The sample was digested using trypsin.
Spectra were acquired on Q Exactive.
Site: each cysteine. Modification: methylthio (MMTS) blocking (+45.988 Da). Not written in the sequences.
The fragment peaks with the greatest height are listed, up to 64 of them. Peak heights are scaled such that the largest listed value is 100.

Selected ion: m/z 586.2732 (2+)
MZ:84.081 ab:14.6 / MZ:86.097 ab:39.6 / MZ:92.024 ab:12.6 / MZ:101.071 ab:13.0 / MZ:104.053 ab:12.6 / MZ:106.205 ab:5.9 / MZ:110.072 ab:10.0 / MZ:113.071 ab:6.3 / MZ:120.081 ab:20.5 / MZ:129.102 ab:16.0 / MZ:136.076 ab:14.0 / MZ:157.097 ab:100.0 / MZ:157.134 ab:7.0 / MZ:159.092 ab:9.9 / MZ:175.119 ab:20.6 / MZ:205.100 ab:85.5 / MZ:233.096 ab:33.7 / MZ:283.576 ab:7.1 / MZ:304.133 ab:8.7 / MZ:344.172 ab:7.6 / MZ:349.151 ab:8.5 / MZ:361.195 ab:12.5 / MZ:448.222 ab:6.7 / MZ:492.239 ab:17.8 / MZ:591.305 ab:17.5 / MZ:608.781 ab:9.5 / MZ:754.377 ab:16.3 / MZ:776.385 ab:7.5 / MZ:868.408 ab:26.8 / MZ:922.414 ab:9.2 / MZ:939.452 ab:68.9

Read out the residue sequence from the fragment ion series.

Given a precursor m/z of 586.2732 and a charge of 2+, the neutral mass equals 1170.532 Da.

Start at 19.018 (water plus a proton) and follow the y series from the C-terminus:
y1 175.119: +156.101 = R
y2 361.195: +186.076 = W
y3 492.239: +131.044 = M
y4 591.305: +99.066 = V
y5 754.377: +163.072 = Y
y6 868.408: +114.031 = N
y7 939.452: +71.044 = A
From the last y ion up to MH+: 232.09 = perhaps M + T (order unknown)

Take a proton (1.007) as the start and read the b series from the N-terminus:
b2 233.096: +232.089 = perhaps M + T (order unknown)
b3 304.133: +71.037 = A

Together the steps give <gap 232.089>ANYVMWR, with each open stretch written as its mass.

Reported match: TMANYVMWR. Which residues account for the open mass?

232.089: TM, 232.088 by calculation
Whole peptide: calculated 1170.531 Da, measured 1170.532.

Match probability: 0.99
Annotated peaks: 104.053 is imm. M, 136.076 is imm. Y, 159.092 is imm. W, 175.119 is y1, 205.100 is a2, 233.096 is b2, 304.133 is b3, 344.172 is y2-NH3, 349.151 is internal ANY, 361.195 is y2, 448.222 is internal ANYV, 492.239 is y3, 591.305 is y4, 754.377 is y5, 868.408 is y6, 939.452 is y7